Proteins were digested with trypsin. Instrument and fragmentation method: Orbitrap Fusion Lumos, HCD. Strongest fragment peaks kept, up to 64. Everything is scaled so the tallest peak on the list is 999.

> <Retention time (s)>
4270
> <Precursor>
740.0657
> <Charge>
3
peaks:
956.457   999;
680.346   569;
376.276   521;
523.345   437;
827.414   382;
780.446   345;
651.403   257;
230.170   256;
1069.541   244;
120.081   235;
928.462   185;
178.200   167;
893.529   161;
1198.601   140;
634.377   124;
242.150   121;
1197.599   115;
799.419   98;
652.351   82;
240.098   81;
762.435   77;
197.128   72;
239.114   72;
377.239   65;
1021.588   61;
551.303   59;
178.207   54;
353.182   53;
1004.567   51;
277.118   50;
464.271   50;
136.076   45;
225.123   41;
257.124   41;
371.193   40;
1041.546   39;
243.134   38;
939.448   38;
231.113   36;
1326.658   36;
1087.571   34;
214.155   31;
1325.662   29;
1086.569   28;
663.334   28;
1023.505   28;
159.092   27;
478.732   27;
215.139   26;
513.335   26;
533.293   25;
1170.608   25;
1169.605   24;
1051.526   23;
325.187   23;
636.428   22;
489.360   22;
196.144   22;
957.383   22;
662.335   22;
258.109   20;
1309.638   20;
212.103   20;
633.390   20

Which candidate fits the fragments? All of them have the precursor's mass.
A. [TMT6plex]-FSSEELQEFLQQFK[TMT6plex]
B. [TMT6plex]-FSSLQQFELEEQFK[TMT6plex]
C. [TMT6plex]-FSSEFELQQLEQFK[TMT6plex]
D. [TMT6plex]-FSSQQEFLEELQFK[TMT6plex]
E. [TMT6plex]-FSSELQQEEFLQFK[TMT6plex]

C, which is [TMT6plex]-FSSEFELQQLEQFK[TMT6plex]. Matches among the b and y ions: 8 for A, 7 for B, 15 for C, 8 for D and 7 for E.

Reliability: 99%
Annotation:
120.081: imm. F
214.155: internal LQ-CO
215.139: internal EL-CO
225.123: internal EL-H2O
230.170: whole tag
240.098: internal EQ-H2O
242.150: internal LQ
243.134: internal EL
257.124: internal QQ
258.109: internal EQ
277.118: internal EF
353.182: internal ELQ-H2O
371.193: internal ELQ
376.276: y1
377.239: b1
464.271: b2
523.345: y2
533.293: b3-H2O
551.303: b3
633.390: y3-H2O
634.377: y3-NH3
651.403: y3
652.351: a4
662.335: b4-H2O
680.346: b4
762.435: y4-H2O
780.446: y4
799.419: a5
827.414: b5
893.529: y5
928.462: a6
956.457: b6
1004.567: y6-NH3
1021.588: y6
1041.546: a7
1051.526: b7-H2O
1069.541: b7
1169.605: a8
1170.608: a8 13C
1197.599: b8
1198.601: b8 13C
1325.662: b9
1326.658: b9 13C